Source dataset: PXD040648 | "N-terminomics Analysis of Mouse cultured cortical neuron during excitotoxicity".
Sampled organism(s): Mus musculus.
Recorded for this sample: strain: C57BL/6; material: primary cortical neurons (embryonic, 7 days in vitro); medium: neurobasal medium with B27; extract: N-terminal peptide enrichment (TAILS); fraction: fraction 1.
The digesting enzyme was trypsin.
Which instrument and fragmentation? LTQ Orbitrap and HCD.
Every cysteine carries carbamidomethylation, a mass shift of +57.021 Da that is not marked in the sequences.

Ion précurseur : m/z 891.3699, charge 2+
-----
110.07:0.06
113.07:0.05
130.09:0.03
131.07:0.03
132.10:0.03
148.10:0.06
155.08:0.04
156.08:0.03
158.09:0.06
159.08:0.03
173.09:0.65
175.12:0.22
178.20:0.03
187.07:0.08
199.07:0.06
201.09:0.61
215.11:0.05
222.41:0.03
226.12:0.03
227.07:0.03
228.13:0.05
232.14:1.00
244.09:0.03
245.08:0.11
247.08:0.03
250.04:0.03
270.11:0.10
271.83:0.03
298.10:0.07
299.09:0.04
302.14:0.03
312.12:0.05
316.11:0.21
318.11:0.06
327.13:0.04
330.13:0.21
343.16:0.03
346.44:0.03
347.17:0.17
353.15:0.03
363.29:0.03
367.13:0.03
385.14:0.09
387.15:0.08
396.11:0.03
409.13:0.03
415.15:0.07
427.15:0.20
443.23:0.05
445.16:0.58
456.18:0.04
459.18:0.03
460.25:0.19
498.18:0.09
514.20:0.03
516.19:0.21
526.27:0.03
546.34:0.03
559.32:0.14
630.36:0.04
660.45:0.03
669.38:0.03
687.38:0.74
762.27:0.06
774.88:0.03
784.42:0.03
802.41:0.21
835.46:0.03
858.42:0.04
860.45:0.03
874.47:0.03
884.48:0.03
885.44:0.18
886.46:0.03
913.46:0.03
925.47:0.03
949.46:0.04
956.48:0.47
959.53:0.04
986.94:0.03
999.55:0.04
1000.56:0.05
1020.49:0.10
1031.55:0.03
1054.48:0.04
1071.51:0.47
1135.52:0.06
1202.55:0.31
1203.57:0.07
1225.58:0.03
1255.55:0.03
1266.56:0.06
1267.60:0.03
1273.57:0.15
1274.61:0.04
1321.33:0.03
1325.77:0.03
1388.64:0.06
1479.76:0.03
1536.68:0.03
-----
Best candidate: no peptide assigned
Measured neutral mass: 1780.725 Da